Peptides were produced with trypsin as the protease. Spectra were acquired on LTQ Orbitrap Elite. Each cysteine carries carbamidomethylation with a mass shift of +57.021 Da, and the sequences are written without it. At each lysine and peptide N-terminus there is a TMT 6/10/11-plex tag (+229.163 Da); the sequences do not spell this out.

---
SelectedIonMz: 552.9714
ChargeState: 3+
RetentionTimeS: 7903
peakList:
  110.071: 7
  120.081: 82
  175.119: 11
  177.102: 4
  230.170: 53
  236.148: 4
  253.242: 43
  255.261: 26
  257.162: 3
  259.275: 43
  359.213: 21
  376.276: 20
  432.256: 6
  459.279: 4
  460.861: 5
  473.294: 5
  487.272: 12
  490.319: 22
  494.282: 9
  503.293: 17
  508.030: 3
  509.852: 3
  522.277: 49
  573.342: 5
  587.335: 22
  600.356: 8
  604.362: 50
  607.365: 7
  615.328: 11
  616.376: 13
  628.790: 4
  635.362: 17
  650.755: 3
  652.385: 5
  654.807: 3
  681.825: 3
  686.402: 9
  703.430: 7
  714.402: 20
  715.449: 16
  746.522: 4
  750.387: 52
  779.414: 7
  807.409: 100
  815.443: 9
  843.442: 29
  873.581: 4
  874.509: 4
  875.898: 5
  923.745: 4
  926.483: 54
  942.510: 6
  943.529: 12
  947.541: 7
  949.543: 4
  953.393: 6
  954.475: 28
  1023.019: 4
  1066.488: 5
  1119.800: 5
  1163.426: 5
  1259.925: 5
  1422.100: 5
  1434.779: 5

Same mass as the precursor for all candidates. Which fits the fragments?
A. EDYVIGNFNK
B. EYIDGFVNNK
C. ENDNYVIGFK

EYIDGFVNNK, listed as B. The matched b and y ions number 3 for A, 10 for B and 2 for C.

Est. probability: 99%
Interpreted peaks: 120.081: Imm-F | 230.170: cleaved tag | 359.213: b1 | 376.276: y1 | 473.294: y2-NH3 | 490.319: y2 | 494.282: a2 | 522.277: b2 | 587.335: y3-NH3 | 604.362: y3 | 607.365: a3 | 635.362: b3 | 686.402: y4-NH3 | 703.430: y4 | 750.387: b4 | 779.414: a5 | 807.409: b5 | 926.483: a6 | 954.475: b6